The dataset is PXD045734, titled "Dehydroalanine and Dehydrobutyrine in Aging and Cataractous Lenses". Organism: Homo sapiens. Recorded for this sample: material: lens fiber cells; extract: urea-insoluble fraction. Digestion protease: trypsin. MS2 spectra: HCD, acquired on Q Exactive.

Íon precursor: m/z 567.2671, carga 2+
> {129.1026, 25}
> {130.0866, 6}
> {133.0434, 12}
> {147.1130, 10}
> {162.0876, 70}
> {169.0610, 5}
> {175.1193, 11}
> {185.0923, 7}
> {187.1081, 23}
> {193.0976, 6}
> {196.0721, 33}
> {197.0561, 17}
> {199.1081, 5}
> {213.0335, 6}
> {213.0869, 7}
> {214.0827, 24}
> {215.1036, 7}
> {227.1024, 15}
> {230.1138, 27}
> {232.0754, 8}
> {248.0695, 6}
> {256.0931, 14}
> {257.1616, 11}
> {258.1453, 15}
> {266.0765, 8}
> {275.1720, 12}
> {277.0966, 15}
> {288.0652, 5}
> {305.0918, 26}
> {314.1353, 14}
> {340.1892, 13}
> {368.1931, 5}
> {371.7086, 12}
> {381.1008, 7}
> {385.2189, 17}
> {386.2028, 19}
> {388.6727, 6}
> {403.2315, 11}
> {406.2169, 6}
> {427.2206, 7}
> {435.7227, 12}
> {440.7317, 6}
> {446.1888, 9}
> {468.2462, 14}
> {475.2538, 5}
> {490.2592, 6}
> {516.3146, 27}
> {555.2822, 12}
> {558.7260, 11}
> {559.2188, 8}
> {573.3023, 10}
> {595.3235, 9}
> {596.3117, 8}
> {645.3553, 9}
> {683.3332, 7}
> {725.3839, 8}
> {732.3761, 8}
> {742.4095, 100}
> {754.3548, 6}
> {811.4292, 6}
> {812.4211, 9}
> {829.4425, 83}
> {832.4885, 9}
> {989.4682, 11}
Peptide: [Carbamidomethyl]-SC[Carbamidomethyl]SPELQQK - moderate
Neutral mass: 1132.520 Da
Interpreted peaks:
> {129.1026, 25} (y1-H2O)
> {130.0866, 6} (y1-NH3)
> {133.0434, 12} (immonium C(cam))
> {147.1130, 10} (y1)
> {162.0876, 70} (?)
> {169.0610, 5} (?)
> {175.1193, 11} (?)
> {185.0923, 7} (int(SP))
> {187.1081, 23} (?)
> {193.0976, 6} (?)
> {196.0721, 33} (?)
> {197.0561, 17} (?)
> {199.1081, 5} (int(PE-CO))
> {213.0335, 6} (?)
> {213.0869, 7} (?)
> {214.0827, 24} (?)
> {215.1036, 7} (?)
> {227.1024, 15} (int(PE))
> {230.1138, 27} (?)
> {232.0754, 8} (?)
> {248.0695, 6} (int(C[Carbamidomethyl]S))
> {256.0931, 14} (?)
> {257.1616, 11} (y2-H2O)
> {258.1453, 15} (y2-NH3)
> {266.0765, 8} (?)
> {275.1720, 12} (y2)
> {277.0966, 15} (a2)
> {288.0652, 5} (?)
> {305.0918, 26} (b2)
> {314.1353, 14} (int(SPE))
> {340.1892, 13} (int(PEL))
> {368.1931, 5} (?)
> {371.7086, 12} (y6++)
> {381.1008, 7} (?)
> {385.2189, 17} (y3-H2O)
> {386.2028, 19} (y3-NH3)
> {388.6727, 6} (?)
> {403.2315, 11} (y3)
> {406.2169, 6} (y7-H2O++)
> {427.2206, 7} (int(SPEL))
> {435.7227, 12} (?)
> {440.7317, 6} (?)
> {446.1888, 9} (?)
> {468.2462, 14} (int(PELQ))
> {475.2538, 5} (?)
> {490.2592, 6} (?)
> {516.3146, 27} (y4)
> {555.2822, 12} (?)
> {558.7260, 11} (?)
> {559.2188, 8} (?)
> {573.3023, 10} (?)
> {595.3235, 9} (?)
> {596.3117, 8} (?)
> {645.3553, 9} (y5)
> {683.3332, 7} (?)
> {725.3839, 8} (y6-NH3)
> {732.3761, 8} (?)
> {742.4095, 100} (y6)
> {754.3548, 6} (?)
> {811.4292, 6} (y7-H2O)
> {812.4211, 9} (y7-NH3)
> {829.4425, 83} (y7)
> {832.4885, 9} (?)
> {989.4682, 11} (y8)